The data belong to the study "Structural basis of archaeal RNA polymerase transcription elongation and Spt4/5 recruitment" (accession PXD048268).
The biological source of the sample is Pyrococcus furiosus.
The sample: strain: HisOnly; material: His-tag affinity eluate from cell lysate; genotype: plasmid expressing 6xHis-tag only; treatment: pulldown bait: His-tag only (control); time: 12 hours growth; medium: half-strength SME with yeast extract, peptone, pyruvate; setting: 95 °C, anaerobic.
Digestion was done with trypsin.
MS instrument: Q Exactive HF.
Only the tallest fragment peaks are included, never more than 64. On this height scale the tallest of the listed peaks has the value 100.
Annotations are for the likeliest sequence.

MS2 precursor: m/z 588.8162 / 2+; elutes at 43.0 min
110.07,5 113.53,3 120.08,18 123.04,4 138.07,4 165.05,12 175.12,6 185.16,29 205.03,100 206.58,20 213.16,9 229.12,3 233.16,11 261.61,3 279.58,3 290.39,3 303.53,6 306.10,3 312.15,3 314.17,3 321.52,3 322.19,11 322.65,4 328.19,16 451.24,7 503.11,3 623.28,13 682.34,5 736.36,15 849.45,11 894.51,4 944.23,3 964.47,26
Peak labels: [(120.08, "imm. F"), (175.12, "y1"), (185.16, "a2"), (213.16, "b2"), (229.12, "ID internal"), (322.19, "y2"), (328.19, "b3"), (451.24, "y3"), (623.28, "y5"), (736.36, "y6"), (849.45, "y7"), (964.47, "y8")]
Peptide candidates:
* VIDLLGDEFR (0.99)
Modified residues: none
Calculated monoisotopic mass: 1175.6186 Da
Error: -0.7 ppm
Backbone bonds with an ion: 7 of 9
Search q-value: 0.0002
From protein: Bifunctional protein GlmU (PF0235, Q8U459)
Precursor neutral mass: 1175.618 Da